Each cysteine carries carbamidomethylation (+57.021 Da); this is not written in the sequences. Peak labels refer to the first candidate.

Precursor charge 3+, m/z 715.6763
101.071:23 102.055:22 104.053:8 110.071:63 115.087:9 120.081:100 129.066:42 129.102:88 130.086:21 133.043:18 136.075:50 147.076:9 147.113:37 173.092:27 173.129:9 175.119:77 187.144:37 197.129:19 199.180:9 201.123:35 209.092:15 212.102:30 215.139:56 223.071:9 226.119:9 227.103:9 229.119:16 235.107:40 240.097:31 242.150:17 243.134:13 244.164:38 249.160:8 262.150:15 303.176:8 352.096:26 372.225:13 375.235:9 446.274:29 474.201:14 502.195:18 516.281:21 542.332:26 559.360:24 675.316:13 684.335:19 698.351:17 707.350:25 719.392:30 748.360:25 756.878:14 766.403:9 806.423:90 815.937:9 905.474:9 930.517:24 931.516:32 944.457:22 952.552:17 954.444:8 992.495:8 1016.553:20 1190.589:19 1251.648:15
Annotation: {"175.119": "y1 +R", "262.150": "y2 +S", "375.235": "y3 +I", "446.274": "y4 +A", "559.360": "y5 +L", "719.392": "y6 +C", "806.423": "y7 +S", "905.474": "y8 +V", "1190.589": "y11 +GNN", "756.878": "y14 2+ +QGH", "944.457": "y17 2+ +N(deam)FL", "542.332": "y5-NH3", "684.335": "y13-NH3 2+", "748.360": "y14-NH3 2+", "240.097": "b2-H2O", "502.195": "b4-H2O", "102.055": "a1", "101.071": "imm. Q", "110.071": "imm. H", "120.081": "imm. F", "133.043": "imm. C(cam)"}
Proposed peptide: EQN(deam)FLQGHGNNVSCLAISR
Reliability: 95%
PTMs: deamidation on N3 | Matched intensity: 42% | Bond coverage: 11 of 18 | Source protein: Cilia- and flagella-associated protein 52 (CFAP52, Q8N1V2) | Location: 56-74 | Protein's organism: Homo sapiens

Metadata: The sample was prepared from Homo sapiens. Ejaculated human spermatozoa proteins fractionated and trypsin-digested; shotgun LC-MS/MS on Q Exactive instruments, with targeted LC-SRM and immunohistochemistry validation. The digest was prepared with trypsin. Peptides were fragmented with HCD.